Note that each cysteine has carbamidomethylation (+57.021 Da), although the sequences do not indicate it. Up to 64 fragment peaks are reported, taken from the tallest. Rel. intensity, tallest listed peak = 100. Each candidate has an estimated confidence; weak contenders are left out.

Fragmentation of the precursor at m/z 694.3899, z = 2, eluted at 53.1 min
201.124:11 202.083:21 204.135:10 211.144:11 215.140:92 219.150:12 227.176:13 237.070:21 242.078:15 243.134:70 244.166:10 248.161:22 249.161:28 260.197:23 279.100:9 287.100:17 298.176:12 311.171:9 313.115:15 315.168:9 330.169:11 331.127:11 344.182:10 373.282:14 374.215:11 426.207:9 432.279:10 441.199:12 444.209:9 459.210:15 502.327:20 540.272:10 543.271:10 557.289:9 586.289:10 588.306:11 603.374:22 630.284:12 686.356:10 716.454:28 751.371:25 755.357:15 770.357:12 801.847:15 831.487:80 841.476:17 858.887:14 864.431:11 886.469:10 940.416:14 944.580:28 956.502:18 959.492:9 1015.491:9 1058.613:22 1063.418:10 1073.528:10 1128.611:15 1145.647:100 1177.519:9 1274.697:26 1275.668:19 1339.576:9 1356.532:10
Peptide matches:
- IESNLDLTEILK [high]
PTMs: none
Formula: C61H106N14O22
Calculated monoisotopic mass: 1386.7606 Da
Mass error: +3.3 ppm
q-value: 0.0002
Peak identities:
y2 260.197
y3 373.282
y4 502.327
y5 603.374
y6 716.454
y7 831.487
y8 944.580
y9 1058.613
y10 1145.647
y11 1274.697
b2 243.134
b3 330.169
b4 444.209
b5 557.289
b8 886.469
b9 1015.491
y10-NH3 1128.611
b4-H2O 426.207
b5-NH3 540.272
a2 215.140
SN internal 202.083
IL internal 227.176
ESN-H2O internal 313.115
SNL internal 315.168
ESN internal 331.127
LTE internal 344.182
DLTE internal 459.210

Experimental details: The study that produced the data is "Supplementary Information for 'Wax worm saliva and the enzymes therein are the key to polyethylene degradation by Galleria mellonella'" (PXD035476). This one is from Galleria mellonella. Sample details: material: saliva; time: larva; medium: beeswax. The proteins were cleaved with trypsin. What were the spectra measured on? Q Exactive HF.